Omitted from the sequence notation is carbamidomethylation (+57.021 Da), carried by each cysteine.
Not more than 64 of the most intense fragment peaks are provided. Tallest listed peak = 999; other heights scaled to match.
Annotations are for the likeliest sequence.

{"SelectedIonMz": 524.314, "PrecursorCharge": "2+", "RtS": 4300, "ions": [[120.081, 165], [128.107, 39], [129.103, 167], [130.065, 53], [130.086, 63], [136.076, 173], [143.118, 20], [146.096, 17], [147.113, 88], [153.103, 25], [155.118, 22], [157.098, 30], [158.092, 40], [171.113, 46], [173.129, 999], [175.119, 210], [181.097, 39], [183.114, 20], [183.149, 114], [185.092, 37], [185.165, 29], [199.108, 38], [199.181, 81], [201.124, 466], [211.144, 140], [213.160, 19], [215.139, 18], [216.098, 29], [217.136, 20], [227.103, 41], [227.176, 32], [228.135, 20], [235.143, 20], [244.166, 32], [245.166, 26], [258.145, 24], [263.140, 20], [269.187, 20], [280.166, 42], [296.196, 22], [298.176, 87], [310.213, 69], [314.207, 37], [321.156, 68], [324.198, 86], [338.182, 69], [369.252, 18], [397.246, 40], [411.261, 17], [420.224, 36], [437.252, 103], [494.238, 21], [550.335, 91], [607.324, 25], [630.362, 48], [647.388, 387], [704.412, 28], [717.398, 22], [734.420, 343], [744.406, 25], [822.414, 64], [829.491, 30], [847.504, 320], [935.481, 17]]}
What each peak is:
  136.076 Imm-Y
  157.098 int(SP-CO)
  158.092 y1-NH3
  173.129 a2
  175.119 y1
  183.114 b2-H2O
  183.149 int(PL-CO)
  185.092 int(SP)
  185.165 int(LV-CO)
  199.181 int(LL-CO)
  201.124 b2
  211.144 int(PL)
  213.160 int(LV)
  227.176 int(LL)
  235.143 int(VY-CO)
  263.140 int(VY)
  280.166 int(LSP-H2O)
  296.196 b3-H2O
  298.176 int(LSP)
  310.213 int(PLV)
  314.207 b3
  321.156 y2-NH3
  324.198 y5++
  338.182 y2
  397.246 int(SPLV)
  411.261 int(LLSP)
  420.224 y3-NH3
  437.252 y3
  550.335 y4
  630.362 y5-NH3
  647.388 y5
  717.398 y6-NH3
  734.420 y6
  829.491 y7-H2O
  847.504 y7
Putative peptide: SLLSPLVYR
Match probability: 99%
Modifications: none
Formula: C49H82N12O13
Monoisotopic mass: 1046.6124 Da
Matched intensity: 78%
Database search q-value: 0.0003
Protein: CDP-alcohol phosphatidyltransferase family protein (TDE_0021, Q73RR4)
Position in protein: 12-20
Observed mass: 1046.613 Da

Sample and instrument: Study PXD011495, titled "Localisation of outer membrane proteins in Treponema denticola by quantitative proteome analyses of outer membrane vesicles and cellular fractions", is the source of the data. The sample comes from Treponema denticola ATCC 35405. Sample conditions: strain: ATCC 35405. Digestion enzyme: trypsin. Tandem mass spectra were obtained on Q Exactive by means of HCD fragmentation.